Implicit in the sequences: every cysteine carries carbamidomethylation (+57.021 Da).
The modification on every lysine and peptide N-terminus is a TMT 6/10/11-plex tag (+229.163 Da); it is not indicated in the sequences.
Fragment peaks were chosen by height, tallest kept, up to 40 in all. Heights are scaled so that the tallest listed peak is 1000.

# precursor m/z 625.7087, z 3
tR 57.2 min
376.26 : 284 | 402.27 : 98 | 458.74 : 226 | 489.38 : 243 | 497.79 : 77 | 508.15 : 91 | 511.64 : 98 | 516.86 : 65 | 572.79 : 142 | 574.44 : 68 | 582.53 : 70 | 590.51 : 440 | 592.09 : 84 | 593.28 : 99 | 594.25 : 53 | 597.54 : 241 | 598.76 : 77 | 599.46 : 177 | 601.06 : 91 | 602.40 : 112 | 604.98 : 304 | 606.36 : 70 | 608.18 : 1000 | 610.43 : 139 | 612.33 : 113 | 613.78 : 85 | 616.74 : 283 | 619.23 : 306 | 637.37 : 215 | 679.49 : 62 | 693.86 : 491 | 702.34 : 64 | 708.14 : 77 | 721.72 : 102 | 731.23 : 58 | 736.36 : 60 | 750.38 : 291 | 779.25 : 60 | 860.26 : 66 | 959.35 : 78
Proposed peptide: EGHIHIVEELLK 99%
Formula: C80[13C]8H145N19[15N]2O23
Precursor error: +0.6 ppm
Matched intensity: 33%
Backbone bonds with an ion: 8 of 11
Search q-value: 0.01
Organism: Mus musculus
Fragment matches: {"y1": 376.26, "y2": 489.38, "y3": 602.40, "y8++": 604.98, "b5++": 402.27, "b6++": 458.74, "b7++": 508.15, "b8++": 572.79, "b9++": 637.37, "b10++": 693.86}

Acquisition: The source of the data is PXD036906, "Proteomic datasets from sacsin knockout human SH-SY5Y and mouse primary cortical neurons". Organism: Mus musculus. Digestion protease: trypsin. The peptide ions were fragmented by CID. Fragment masses are of low resolution, good to about 0.5 m/z.